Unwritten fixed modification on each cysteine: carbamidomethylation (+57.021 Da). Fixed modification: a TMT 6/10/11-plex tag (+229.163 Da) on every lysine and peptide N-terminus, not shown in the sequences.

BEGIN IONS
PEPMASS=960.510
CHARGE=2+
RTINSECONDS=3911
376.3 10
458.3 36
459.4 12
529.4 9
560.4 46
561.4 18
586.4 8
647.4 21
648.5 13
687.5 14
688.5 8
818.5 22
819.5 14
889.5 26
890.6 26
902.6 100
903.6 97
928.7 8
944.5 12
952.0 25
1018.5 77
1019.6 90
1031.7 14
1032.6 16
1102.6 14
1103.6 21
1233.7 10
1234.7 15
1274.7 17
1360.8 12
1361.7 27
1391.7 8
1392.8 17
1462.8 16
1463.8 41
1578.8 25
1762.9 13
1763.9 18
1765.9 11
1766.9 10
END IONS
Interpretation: IDAGTMAEPSASPSK, probability 99%
Chemical formula: C76[13C]8H140N18[15N]2O28S
Intensity explained: 50%
Cleavages seen: 10 of 14
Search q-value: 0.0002
Taxon: Homo sapiens
Neutral mass: 1919.005 Da
Order taken from the database: I1-D2, P9-A11, P13-S14
Ion assignments:
| m/z | ion |
|---|---|
| 902.6 | y7 |
| 1018.5 | b8 |
| 560.4 | y3 |
| 458.3 | b2 |
| 889.5 | b7 |
| 818.5 | b6 |
| 647.4 | y4 |
| 561.4 | y3 isotope |
| 1462.8 | y13 |
| 687.5 | b5 |
| 819.5 | b6 isotope |
| 1102.6 | y9 |
| 1031.7 | y8 |
| 459.4 | b2 isotope |
| 1360.8 | b12 |
| 376.3 | y1 |
| 1233.7 | y10 |
| 529.4 | b3 |
| 1391.7 | y12 |
| 688.5 | b5 isotope |
| 586.4 | b4 |

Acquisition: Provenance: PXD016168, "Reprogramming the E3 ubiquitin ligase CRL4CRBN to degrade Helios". The origin of the sample is Homo sapiens. The digest was prepared with trypsin. The mass spectrometer used was Orbitrap Fusion Lumos, with CID as the fragmentation method. Low-resolution MS/MS; allow 0.5 m/z on fragment masses.